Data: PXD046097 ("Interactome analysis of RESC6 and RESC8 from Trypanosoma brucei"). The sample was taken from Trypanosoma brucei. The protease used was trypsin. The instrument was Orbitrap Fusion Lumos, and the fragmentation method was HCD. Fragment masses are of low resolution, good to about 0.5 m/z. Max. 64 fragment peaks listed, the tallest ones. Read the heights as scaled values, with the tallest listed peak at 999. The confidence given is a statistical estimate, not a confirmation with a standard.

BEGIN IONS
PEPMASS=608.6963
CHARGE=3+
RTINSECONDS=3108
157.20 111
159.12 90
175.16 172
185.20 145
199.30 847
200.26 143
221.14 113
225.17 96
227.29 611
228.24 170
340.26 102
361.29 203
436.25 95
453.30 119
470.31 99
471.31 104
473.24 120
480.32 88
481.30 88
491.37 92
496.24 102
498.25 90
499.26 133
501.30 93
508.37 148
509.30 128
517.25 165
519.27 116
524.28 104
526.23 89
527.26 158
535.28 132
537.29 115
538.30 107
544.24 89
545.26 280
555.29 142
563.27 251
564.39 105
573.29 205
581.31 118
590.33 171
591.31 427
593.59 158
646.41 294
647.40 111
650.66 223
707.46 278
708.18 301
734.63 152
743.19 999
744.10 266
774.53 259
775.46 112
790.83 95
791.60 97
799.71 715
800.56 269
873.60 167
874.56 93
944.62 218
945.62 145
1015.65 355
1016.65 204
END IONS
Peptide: LLIANNGLAAVKGIDSVR
Confidence: firm, 99%
Calculated mass: 1823.0629 Da; Protein match: Acetyl-CoA carboxylase, putative (Tb08.10K10.720, Q57YR7); Organism: Trypanosoma brucei; Observed mass: 1823.067 Da
Peak labels:
y15^2+ 743.19
a2 199.30
y16^2+ 799.71
b2 227.29
y10 1015.65
y6 646.41
y14^2+ 707.46
y7 774.53
y13^2+ 650.66
y9 944.62
y10 isotope 1016.65
y3 361.29
y1 175.16
y8 873.60
y12^2+ 593.59
y10^2+ or b5-NH3 508.37
y9 isotope 945.62
y7 isotope 775.46
y1-H2O 157.20
y6 isotope 647.40
b3 340.26
y8 isotope 874.56